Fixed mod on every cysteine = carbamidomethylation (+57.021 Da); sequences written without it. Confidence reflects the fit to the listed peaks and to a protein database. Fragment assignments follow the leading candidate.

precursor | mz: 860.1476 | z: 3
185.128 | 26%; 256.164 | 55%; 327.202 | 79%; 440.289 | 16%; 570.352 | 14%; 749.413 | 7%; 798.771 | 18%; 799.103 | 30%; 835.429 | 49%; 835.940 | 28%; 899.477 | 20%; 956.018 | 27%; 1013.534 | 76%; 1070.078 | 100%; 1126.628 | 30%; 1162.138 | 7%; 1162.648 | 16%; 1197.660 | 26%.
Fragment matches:
570.352	y10(2+)
749.413	y13(2+) +NED
835.429	y15(2+) +GD
899.477	y16(2+) +K
956.018	y17(2+) +L
1013.534	y18(2+) +D
1070.078	y19(2+) +I
1126.628	y20(2+) +I
1162.138	y21(2+) +A
1197.660	y22(2+) +A
798.771	y22(3+)
185.128	b2 +AL
256.164	b3 +A
327.202	b4 +A
440.289	b5 +I
799.103	y22(3+) iso1
1162.648	y21(2+) iso1
Top hit: ALAAIIDLKGDNEDQNVGIALLRR
Estimated confidence: 90%
Could also be: none
Precursor mass error: -1.1 ppm
Explained intensity: 96%
Bonds covered: 10 of 23
Organism: Pseudomonas putida
Neutral mass: 2577.421 Da
Residues the ladder does not order: A1-L2, G10-D11, N12-D14, Q15-R24

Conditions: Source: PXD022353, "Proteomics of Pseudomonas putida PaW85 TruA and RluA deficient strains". Sample: Pseudomonas putida KT2440. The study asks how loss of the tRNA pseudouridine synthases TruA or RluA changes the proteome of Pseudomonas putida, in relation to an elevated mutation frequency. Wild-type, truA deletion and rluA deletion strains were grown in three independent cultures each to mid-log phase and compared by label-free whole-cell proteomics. Sample conditions: strain: PaW85 (KT2440 isogenic); material: whole cells; genotype: truA deletion; medium: M9 glucose + casamino acids; time: mid-log phase. Digestion was done with trypsin. Recorded on LTQ Orbitrap XL.